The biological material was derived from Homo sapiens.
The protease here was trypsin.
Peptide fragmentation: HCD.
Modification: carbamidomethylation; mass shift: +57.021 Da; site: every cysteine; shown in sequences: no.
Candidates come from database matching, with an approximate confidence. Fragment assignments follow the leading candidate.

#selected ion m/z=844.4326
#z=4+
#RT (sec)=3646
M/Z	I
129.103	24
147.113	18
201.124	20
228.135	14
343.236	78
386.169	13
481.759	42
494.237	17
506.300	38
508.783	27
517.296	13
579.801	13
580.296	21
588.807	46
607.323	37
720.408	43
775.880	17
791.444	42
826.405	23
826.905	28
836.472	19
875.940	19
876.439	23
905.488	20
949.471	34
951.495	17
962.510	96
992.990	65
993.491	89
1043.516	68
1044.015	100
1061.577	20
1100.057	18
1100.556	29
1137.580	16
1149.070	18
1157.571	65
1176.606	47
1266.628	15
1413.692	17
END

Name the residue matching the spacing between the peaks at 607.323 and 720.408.
It works out to 113.085, which fits leucine or isoleucine (L/I) (residue mass 113.084).

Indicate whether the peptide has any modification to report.
No.

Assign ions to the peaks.
147.113 y1, 343.236 y3, 506.300 y4, 836.472 y7, 951.495 y8, 1137.580 y9, 1266.628 y10, 1413.692 y11, 775.880 y12^2+, 826.405 y13^2+, 875.940 y14^2+, 949.471 y15^2+, 992.990 y16^2+, 1043.516 y17^2+, 1100.057 y18^2+, 1157.571 y19^2+, 228.135 b2, 494.237 b4, 607.323 b5, 720.408 b6, 791.444 b7, 905.488 b8, 962.510 b9, 481.759 b9^2+, 1061.577 b10, 1176.606 b11, 588.807 b11^2+, 129.103 y1-H2O, 579.801 b11-H2O^2+, 580.296 b11-NH3^2+, 201.124 internal VT, 386.169 internal NGVD, 826.905 y13^2+ M+1, 876.439 y14^2+ M+1, 993.491 y16^2+ M+1, 1044.015 y17^2+ M+1, 1100.556 y18^2+ M+1

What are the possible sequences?
VQEHLLANGVDLTSFVTHFEWDMAKYPVK
Conf.: 0.99

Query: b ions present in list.
b2, b4, b5, b6, b7, b8, b9, b10 and b11.